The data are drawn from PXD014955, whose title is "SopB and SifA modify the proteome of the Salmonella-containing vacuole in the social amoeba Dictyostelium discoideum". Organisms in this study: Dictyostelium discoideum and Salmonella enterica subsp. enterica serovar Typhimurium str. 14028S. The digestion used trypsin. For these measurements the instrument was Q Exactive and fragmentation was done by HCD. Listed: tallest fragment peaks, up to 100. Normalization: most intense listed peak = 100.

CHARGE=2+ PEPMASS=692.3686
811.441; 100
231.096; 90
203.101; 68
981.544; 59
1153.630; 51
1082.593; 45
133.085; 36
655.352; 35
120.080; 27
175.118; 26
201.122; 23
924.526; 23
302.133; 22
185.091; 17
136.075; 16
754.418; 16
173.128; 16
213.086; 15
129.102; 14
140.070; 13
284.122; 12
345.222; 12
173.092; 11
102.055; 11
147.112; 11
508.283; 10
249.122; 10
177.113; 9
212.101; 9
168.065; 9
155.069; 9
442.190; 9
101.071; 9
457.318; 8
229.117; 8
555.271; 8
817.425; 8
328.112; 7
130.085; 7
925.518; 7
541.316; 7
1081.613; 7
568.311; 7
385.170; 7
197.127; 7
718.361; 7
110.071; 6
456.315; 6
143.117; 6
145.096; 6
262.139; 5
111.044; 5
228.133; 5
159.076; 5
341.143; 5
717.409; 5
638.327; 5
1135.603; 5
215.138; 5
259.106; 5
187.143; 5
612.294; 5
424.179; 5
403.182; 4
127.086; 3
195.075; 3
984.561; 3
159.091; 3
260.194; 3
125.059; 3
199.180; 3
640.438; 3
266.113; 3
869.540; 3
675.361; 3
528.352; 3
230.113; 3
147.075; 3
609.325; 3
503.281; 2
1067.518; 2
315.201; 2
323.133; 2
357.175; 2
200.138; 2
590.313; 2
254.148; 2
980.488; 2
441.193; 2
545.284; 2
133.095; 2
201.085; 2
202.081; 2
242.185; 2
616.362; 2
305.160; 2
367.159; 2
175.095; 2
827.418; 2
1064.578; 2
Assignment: TEATGLGVFYGIR - confident
Mods: none
Formula: C63H98N16O19
Calculated mass: 1382.7194 Da
Precursor mass error: +2.3 ppm
Explained intensity: 65%
Bonds covered: 10 of 12
Stretches of unproven order: T1-E2, G11-I12
Annotation: 175.118 [y1+], 345.222 [y3+], 508.283 [y4+], 655.352 [y5+], 754.418 [y6+], 811.441 [y7+], 924.526 [y8+], 981.544 [y9+], 1082.593 [y10+], 1153.630 [y11+], 231.096 [b2+], 302.133 [b3+], 403.182 [b4+], 638.327 [y5-NH3+], 1064.578 [y10-H2O+], 568.311 [y11-H2O++], 213.086 [b2-H2O+], 284.122 [b3-H2O+], 385.170 [b4-H2O+], 442.190 [b5-H2O+], 555.271 [b6-H2O+], 612.294 [b7-H2O+], 203.101 [a2+], 145.096 [internal-AT-CO], 159.076 [internal-TG], 173.092 [internal-AT], 201.085 [internal-EA], 212.101 [internal-ATG-H2O], 228.133 [internal-GLG], 230.113 [internal-ATG], 102.055 [imm E], 120.080 [imm F], 136.075 [imm Y]